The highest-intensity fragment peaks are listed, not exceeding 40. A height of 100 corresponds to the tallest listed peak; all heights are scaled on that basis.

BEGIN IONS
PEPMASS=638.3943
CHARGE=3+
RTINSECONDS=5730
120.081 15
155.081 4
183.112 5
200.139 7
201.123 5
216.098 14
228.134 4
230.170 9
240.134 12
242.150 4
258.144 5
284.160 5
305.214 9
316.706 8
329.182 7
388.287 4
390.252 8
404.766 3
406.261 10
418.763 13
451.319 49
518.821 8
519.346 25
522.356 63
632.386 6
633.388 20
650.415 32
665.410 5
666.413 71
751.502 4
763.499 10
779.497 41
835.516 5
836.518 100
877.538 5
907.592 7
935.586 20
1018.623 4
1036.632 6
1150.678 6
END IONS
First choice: (tmtpro)-TLFLGVTNLQAK(tmtpro), very high
Calculated monoisotopic mass: 1912.1643 Da
From protein: Collagen alpha-1(XIV) chain (COL14A1, Q05707)
Residues: 917-928
Residues the ladder does not order: none
Identified fragments: {"y1": 451.319, "y2": 522.356, "y3": 650.415, "y4": 763.499, "y5": 877.538, "b1": 406.261, "b2": 519.346, "b3": 666.413, "b4": 779.497, "b5": 836.518, "b6": 935.586, "b7": 1036.632, "b8": 1150.678, "y3-NH3": 633.388, "b7-H2O": 1018.623, "a4": 751.502, "a6": 907.592, "precursor-H2O 3+": 632.386, "int VT-H2O": 183.112, "int NL-CO": 200.139, "int VT": 201.123, "int TN": 216.098, "int NL": 228.134, "int GVT-H2O": 240.134, "int LQ": 242.150, "int GVT": 258.144, "int TNL": 329.182, "F immonium": 120.081, "cleaved tag": 305.214}

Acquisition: The sample is from Homo sapiens. Peptides were generated by digestion with trypsin. Instrument and fragmentation method: Orbitrap Exploris 480, HCD.